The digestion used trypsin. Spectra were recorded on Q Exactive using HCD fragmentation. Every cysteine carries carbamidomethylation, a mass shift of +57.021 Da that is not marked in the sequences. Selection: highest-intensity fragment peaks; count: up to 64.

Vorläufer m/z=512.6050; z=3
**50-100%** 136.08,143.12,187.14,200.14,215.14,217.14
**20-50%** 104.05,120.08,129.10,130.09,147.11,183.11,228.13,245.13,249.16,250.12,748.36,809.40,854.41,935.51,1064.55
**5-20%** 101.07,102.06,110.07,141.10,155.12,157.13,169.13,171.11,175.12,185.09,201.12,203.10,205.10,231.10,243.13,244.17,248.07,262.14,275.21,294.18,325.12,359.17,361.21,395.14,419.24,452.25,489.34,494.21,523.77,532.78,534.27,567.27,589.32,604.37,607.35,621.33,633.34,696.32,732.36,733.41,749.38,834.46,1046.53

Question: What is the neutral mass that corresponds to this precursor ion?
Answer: In daltons, 1534.793, from (m/z − 1.00728) × 3.

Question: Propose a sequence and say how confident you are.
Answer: NLMIETTEDTIKK
Assignment confidence: 99%
Alternatives: none

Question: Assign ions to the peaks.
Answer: 102.06 = immonium E, 104.05 = immonium M, 129.10 = y1-H2O, 130.09 = y1-NH3, 147.11 = y1, 200.14 = a2, 228.13 = b2, 275.21 = y2, 359.17 = b3, 489.34 = y4, 523.77 = y9-H2O++, 532.78 = y9++, 589.32 = y10++, 604.37 = y5, 733.41 = y6, 834.46 = y7, 935.51 = y8, 1046.53 = y9-H2O, 1064.55 = y9

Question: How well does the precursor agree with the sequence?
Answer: The error is +1.2 ppm, given a calculated m/z of 512.6044.